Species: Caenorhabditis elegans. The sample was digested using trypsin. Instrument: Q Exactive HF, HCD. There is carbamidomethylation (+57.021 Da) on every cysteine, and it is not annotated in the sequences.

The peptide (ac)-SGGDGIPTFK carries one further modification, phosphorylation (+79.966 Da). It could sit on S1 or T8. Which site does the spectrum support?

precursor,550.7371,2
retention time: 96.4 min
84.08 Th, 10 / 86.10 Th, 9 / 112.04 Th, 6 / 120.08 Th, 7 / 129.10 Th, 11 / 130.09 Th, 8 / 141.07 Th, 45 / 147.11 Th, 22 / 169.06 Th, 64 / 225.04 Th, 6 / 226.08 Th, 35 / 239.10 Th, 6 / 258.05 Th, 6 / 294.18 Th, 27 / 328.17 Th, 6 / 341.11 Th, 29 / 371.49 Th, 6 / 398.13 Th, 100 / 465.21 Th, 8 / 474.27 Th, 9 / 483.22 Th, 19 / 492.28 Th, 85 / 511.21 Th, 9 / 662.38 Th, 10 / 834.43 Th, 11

(ac)-S(ph)GGDGIPTFK, modified at S1. When tested against y4 at 492.28, y6 at 662.38 and y8 at 834.43, the placement at S1 holds and the placement at T8 does not.

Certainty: firm, 99%
Fragment ions: 84.08: imm. K-NH3; 86.10: imm. L/I; 120.08: imm. F; 129.10: y1-H2O; 130.09: y1-NH3; 147.11: y1; 169.06: b2-H3PO4; 226.08: b3-H3PO4; 294.18: y2; 341.11: b4-H3PO4; 398.13: b5-H3PO4; 474.27: y4-H2O; 492.28: y4; 511.21: b6-H3PO4; 662.38: y6; 834.43: y8